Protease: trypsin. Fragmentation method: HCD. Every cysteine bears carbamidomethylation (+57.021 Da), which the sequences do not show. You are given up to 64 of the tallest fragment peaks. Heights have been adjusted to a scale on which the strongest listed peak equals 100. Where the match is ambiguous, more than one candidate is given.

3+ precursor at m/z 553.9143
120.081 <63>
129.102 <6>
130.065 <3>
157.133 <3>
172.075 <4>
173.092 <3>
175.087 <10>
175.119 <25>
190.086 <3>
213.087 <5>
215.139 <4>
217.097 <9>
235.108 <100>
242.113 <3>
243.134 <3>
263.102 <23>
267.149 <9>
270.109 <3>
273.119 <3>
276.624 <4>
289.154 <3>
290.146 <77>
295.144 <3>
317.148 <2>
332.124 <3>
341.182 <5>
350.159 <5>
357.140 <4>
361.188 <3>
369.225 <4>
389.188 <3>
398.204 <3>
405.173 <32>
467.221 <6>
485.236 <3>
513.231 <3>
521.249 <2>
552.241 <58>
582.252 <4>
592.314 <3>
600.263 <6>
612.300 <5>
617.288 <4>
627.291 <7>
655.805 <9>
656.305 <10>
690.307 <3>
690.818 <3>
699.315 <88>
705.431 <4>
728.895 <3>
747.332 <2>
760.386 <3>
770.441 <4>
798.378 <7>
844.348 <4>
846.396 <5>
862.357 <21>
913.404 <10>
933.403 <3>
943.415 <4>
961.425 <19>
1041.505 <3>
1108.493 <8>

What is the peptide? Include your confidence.
  N[+0.9840]FSGPDKDVFFDDR, probability 99%

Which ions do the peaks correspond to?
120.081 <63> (Imm-F)
129.102 <6> (?)
130.065 <3> (?)
157.133 <3> (?)
172.075 <4> (?)
173.092 <3> (?)
175.087 <10> (?)
175.119 <25> (y1)
190.086 <3> (?)
213.087 <5> (int. PD)
215.139 <4> (?)
217.097 <9> (?)
235.108 <100> (a2)
242.113 <3> (int. SGP)
243.134 <3> (?)
263.102 <23> (b2)
267.149 <9> (int. FF-CO)
270.109 <3> (int. GPD)
273.119 <3> (y2-NH3)
276.624 <4> (y4^2)
289.154 <3> (?)
290.146 <77> (y2)
295.144 <3> (int. FF)
317.148 <2> (?)
332.124 <3> (b3-H2O)
341.182 <5> (int. PDK)
350.159 <5> (y5^2)
357.140 <4> (int. SGPD)
361.188 <3> (?)
369.225 <4> (?)
389.188 <3> (?)
398.204 <3> (int. GPDK)
405.173 <32> (y3)
467.221 <6> (?)
485.236 <3> (?)
513.231 <3> (?)
521.249 <2> (y8^2)
552.241 <58> (y4)
582.252 <4> (?)
592.314 <3> (?)
600.263 <6> (?)
612.300 <5> (?)
617.288 <4> (?)
627.291 <7> (y10^2)
655.805 <9> (y11^2)
656.305 <10> (y11^2 13C)
690.307 <3> (?)
690.818 <3> (?)
699.315 <88> (y5)
705.431 <4> (?)
728.895 <3> (?)
747.332 <2> (b7)
760.386 <3> (?)
770.441 <4> (?)
798.378 <7> (y6)
844.348 <4> (b8-H2O)
846.396 <5> (?)
862.357 <21> (b8)
913.404 <10> (y7)
933.403 <3> (?)
943.415 <4> (b9-H2O)
961.425 <19> (b9)
1041.505 <3> (y8)
1108.493 <8> (b10)

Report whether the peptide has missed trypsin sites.
1, C-terminal to K7.

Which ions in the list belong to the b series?
b2, b7, b8, b9 and b10.

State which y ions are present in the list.
y1, y2, y3, y4, y5, y6, y7, y8, y10 and y11.

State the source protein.
FAD-dependent oxidoreductase domain-containing protein 2 (FOXRED2, Q8IWF2), residues 502 to 515.